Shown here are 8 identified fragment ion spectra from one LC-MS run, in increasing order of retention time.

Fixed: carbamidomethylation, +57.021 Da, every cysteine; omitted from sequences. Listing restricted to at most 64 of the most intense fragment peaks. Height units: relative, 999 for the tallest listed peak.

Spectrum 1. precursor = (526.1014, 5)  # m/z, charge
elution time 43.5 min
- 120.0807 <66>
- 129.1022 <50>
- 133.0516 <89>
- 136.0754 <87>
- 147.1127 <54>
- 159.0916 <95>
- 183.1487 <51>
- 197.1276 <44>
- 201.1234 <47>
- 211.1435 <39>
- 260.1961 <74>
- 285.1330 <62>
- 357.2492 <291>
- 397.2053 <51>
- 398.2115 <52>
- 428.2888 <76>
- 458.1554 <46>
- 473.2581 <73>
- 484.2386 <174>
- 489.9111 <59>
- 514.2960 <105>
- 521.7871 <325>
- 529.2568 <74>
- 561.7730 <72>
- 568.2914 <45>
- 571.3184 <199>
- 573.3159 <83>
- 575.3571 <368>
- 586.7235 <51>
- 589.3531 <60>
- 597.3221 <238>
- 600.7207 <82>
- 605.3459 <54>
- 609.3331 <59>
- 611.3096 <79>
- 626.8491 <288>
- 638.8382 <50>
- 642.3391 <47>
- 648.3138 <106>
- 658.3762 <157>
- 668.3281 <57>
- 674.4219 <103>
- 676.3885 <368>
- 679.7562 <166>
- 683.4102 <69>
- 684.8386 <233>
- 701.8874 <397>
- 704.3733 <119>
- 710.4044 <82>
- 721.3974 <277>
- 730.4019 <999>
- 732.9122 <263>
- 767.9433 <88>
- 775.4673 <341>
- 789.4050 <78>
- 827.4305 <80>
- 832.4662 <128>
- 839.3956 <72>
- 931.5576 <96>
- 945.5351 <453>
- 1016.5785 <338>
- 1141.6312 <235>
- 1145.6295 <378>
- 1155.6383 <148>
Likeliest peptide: VPPTLKPEHAAPLLCAGVTVFAPLK
Certainty: 90%
Fragment assignments: 120.0807 immonium F, 129.1022 y1-H2O, 147.1127 y1, 197.1276 b2, 260.1961 y2, 357.2492 y3, 428.2888 y4, 571.3184 b11++, 575.3571 y5, 674.4219 y6, 676.3885 b13++, 775.4673 y7, 931.5576 y9, 1141.6312 b11

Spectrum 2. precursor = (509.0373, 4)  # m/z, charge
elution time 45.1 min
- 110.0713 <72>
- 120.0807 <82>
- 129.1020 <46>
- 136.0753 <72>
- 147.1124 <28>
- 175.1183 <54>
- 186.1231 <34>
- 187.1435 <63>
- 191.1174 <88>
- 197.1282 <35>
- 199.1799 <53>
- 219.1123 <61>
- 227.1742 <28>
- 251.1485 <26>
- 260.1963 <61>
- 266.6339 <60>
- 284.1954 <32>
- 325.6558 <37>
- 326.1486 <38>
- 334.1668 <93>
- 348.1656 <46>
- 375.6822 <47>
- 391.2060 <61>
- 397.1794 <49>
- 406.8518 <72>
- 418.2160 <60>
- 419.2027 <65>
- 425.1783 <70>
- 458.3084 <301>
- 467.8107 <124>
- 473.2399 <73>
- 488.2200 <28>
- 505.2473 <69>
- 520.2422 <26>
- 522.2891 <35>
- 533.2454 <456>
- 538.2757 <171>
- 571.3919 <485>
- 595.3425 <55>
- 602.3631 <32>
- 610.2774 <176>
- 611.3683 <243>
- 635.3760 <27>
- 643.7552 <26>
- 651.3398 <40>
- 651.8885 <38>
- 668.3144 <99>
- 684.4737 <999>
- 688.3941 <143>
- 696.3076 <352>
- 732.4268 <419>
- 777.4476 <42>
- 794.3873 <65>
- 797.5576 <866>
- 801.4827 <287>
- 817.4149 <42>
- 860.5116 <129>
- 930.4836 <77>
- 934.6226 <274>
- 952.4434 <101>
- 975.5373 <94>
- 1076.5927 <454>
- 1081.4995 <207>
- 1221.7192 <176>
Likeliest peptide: QLGHNYVGTEHLLLGLLR
Certainty: 90%
Fragment assignments: 110.0713 immonium H, 136.0753 immonium Y, 175.1183 y1, 199.1799 internal LL-CO, 227.1742 internal LL, 251.1485 internal HL, 266.6339 b5-H2O++, 284.1954 internal LLG, 348.1656 b6-H2O++, 418.2160 b4-H2O, 419.2027 b4-NH3, 425.1783 internal GTEH, 458.3084 y4, 467.8107 y8++, 533.2454 b5-NH3, 571.3919 y5, 602.3631 y11-H2O++, 610.2774 b11-NH3++, 611.3683 y11++, 651.8885 y12-H2O++, 684.4737 y6, 696.3076 b6-NH3, 794.3873 b7-H2O, 797.5576 y7, 934.6226 y8, 1081.4995 b10-H2O, 1221.7192 y11

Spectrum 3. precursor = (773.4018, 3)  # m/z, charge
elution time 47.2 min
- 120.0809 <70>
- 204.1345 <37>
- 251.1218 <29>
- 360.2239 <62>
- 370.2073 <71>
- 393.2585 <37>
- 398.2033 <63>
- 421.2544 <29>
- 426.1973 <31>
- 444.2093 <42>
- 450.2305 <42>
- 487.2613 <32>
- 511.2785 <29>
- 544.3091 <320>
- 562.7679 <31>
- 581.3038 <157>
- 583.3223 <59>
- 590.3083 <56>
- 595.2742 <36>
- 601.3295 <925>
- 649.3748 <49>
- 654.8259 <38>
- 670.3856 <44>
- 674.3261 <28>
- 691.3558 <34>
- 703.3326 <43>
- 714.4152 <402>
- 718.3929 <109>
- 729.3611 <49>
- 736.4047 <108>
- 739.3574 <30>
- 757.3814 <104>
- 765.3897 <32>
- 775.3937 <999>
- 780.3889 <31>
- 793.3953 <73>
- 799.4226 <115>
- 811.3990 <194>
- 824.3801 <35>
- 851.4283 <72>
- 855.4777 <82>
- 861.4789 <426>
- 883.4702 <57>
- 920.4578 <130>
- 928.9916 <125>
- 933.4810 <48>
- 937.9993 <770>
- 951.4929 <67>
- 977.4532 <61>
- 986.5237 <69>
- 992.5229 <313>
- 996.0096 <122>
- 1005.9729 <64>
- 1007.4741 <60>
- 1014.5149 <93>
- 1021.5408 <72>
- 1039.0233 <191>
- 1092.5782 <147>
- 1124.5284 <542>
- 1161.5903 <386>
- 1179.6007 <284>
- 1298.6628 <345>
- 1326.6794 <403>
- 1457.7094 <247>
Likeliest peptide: AGLSDPNRPIASFMFLGPSGVGK
Certainty: 99%
Fragment assignments: 120.0809 immonium F, 204.1345 y2, 360.2239 y4, 398.2033 internal PSGVG, 426.1973 b5-H2O, 444.2093 b5, 511.2785 b10++, 544.3091 y6, 581.3038 b12-H2O++, 583.3223 y7-H2O, 590.3083 b12++, 601.3295 y7, 649.3748 internal PNRPIA, 714.4152 y8, 729.3611 b14++, 793.3953 b8-H2O, 811.3990 b8, 861.4789 y9, 928.9916 y18-H2O++, 937.9993 y18++, 992.5229 y10, 1021.5408 b10, 1039.0233 y20++, 1092.5782 b11, 1161.5903 b12-H2O, 1179.6007 b12, 1326.6794 b13, 1457.7094 b14

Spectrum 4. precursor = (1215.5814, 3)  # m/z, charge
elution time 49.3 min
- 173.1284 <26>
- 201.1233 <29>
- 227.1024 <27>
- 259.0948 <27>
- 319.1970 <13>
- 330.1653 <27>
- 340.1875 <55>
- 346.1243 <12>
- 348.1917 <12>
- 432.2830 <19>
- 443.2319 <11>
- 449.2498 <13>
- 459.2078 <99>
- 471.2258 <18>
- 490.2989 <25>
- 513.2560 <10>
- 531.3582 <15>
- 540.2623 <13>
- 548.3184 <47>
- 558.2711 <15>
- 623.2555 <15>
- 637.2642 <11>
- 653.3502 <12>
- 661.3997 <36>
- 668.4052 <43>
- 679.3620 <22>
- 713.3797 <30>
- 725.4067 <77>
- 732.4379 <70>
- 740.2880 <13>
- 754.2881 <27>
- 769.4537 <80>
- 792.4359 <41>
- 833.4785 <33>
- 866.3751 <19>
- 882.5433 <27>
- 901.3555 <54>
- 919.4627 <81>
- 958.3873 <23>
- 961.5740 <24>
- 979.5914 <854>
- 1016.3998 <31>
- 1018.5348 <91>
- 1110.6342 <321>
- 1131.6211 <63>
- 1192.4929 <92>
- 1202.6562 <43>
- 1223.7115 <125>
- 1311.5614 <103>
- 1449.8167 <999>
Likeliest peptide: SLEEVGAGDQGHMFGYATDETPELMPLTHVLATK
Certainty: 90%
Fragment assignments: 173.1284 a2, 201.1233 b2, 227.1024 internal PE, 319.1970 y3, 330.1653 b3, 340.1875 internal PEL, 346.1243 internal TDE, 432.2830 y4, 443.2319 internal MPLT, 449.2498 internal PLTH, 459.2078 b4, 471.2258 internal PELM, 490.2989 y9++, 540.2623 b5-H2O, 548.3184 internal PLTHV, 558.2711 b5, 661.3997 internal PLTHVL, 668.4052 y6, 725.4067 y13++, 769.4537 y7, 866.3751 b17-H2O++, 882.5433 y8, 961.5740 y9-H2O, 979.5914 y9, 1110.6342 y10, 1223.7115 y11, 1311.5614 b13, 1449.8167 y13

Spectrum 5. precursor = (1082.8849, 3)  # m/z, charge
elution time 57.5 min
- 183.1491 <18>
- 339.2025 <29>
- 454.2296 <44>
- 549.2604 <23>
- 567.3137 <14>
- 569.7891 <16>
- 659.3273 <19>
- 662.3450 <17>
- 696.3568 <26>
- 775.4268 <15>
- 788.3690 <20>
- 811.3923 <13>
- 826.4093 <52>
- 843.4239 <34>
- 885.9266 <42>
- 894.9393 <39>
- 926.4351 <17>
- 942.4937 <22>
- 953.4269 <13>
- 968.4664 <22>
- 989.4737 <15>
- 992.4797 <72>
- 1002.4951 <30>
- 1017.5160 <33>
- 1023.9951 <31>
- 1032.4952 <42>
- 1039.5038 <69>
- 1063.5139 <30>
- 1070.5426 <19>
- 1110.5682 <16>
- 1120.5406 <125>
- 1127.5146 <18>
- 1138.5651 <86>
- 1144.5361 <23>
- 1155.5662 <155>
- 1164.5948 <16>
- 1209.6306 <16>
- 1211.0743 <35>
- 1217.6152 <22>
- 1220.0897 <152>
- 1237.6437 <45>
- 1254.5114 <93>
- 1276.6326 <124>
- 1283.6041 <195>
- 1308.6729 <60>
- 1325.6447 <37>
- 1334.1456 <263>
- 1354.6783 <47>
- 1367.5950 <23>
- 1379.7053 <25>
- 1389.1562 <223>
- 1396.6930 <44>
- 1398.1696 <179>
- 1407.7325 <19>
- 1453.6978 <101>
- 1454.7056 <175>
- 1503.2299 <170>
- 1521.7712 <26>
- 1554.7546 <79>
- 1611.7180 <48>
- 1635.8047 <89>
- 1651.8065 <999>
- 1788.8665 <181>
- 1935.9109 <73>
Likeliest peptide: AGIPLQDLEFVQFHPTGIYGAGCLITEGSR
Certainty: 99%
Fragment assignments: 339.2025 b4, 454.2296 internal PLQD, 549.2604 y5, 567.3137 internal PLQDL, 662.3450 y6, 696.3568 internal PLQDLE, 775.4268 y7, 826.4093 y16++, 885.9266 y17-H2O++, 894.9393 y17++, 968.4664 y18++, 992.4797 y9, 1002.4951 y27+++, 1023.9951 y19-NH3++, 1032.4952 y19++, 1063.5139 y10, 1120.5406 y11, 1155.5662 y21++, 1211.0743 y22-H2O++, 1220.0897 y22++, 1276.6326 y23++, 1283.6041 y12, 1325.6447 y24-NH3++, 1334.1456 y24++, 1389.1562 y25-H2O++, 1396.6930 y13, 1398.1696 y25++, 1453.6978 y14, 1454.7056 y26++, 1503.2299 y27++, 1554.7546 y15, 1651.8065 y16, 1788.8665 y17, 1935.9109 y18

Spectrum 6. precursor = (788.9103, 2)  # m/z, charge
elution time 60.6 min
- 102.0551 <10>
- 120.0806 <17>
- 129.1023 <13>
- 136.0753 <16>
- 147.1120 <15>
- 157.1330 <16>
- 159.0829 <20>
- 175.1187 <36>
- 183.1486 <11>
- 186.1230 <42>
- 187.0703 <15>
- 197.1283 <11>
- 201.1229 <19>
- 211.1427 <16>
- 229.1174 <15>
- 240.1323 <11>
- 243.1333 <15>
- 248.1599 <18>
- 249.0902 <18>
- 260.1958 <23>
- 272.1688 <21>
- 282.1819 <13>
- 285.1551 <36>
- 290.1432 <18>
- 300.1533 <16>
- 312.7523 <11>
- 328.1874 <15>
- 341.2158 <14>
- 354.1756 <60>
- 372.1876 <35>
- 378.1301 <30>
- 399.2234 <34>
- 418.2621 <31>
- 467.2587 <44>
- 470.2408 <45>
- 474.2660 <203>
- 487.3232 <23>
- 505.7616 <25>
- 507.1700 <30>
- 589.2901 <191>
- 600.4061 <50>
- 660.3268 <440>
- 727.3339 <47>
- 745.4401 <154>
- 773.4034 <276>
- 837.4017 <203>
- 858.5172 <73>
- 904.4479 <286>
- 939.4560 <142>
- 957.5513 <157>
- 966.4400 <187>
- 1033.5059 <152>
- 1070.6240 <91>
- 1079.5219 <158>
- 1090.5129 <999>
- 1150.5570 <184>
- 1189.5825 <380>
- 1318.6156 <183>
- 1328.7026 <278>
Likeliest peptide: TM[+15.9949]EELDEILNILK
Certainty: 99%
Fragment assignments: 102.0551 immonium E, 129.1023 y1-H2O, 147.1120 y1, 249.0902 b2, 260.1958 y2, 341.2158 internal ILN, 378.1301 b3, 487.3232 y4, 507.1700 b4, 600.4061 y5, 957.5513 y8, 1090.5129 b9

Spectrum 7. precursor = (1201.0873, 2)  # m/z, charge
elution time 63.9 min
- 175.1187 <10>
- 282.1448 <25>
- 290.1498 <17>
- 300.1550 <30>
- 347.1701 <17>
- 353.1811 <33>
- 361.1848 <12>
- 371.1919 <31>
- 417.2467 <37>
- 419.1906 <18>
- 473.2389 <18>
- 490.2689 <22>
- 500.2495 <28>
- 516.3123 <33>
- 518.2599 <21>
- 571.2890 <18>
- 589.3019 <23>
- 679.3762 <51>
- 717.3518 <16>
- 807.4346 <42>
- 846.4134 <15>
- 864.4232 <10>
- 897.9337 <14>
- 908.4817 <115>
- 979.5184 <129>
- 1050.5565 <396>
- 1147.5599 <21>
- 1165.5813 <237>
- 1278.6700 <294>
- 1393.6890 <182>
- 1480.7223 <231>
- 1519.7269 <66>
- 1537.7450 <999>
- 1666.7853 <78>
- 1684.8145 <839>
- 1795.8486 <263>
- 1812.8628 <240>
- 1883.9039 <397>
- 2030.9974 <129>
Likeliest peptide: EVAAFAQFGSDLDAATQYVLER
Certainty: 99%
Fragment assignments: 175.1187 y1, 282.1448 b3-H2O, 290.1498 internal AAF, 300.1550 b3, 347.1701 internal FAQ, 353.1811 b4-H2O, 361.1848 internal AAFA, 371.1919 b4, 417.2467 y3, 490.2689 a5, 500.2495 b5-H2O, 516.3123 y4, 518.2599 b5, 571.2890 b6-H2O, 589.3019 b6, 679.3762 y5, 717.3518 b7, 807.4346 y6, 846.4134 b8-H2O, 864.4232 b8, 897.9337 y16-H2O++, 908.4817 y7, 979.5184 y8, 1050.5565 y9, 1165.5813 y10, 1278.6700 y11, 1393.6890 y12, 1480.7223 y13, 1519.7269 y14-H2O, 1537.7450 y14, 1684.8145 y15, 1795.8486 y16-NH3, 1812.8628 y16, 1883.9039 y17

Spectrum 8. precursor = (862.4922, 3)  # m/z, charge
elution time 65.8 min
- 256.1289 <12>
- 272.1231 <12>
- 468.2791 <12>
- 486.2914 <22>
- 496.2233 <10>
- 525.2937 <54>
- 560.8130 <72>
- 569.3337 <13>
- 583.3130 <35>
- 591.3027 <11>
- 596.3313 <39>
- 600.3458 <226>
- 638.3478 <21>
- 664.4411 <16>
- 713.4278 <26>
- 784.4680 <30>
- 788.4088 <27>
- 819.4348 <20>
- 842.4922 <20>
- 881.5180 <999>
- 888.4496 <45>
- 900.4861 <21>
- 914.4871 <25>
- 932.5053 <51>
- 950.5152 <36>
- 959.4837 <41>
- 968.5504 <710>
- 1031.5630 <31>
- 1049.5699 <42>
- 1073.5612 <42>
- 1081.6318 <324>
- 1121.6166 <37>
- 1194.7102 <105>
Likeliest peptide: TTLGLTYSLVAAEALLSPAIPSVAAR
Certainty: 90%
Fragment assignments: 256.1289 internal SPA, 272.1231 internal AAE, 468.2791 b5-H2O, 486.2914 b5, 583.3130 y6-NH3, 600.3458 y6, 713.4278 y7, 784.4680 y8, 881.5180 y9, 932.5053 b9-H2O, 950.5152 b9, 968.5504 y10, 1081.6318 y11, 1194.7102 y12

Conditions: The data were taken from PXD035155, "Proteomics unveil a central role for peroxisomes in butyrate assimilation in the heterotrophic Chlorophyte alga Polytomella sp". The sample was prepared from Polytomella sp. SAG 198.80. The study asks which metabolic pathways let the non-photosynthetic green alga Polytomella sp. assimilate butyrate, a volatile fatty acid found in dark fermentation effluents. Cells were grown on acetate or butyrate at 1 gC/L, sampled in exponential phase and compared by label-free quantitative proteomics, with three biological replicates per carbon source. Recorded for this sample: strain: SAG 198.80; material: cells; medium: HBP medium with butyrate (1 gC/L); time: exponential growth phase. Digestion of the proteins employed trypsin. Instrument = Q Exactive HF.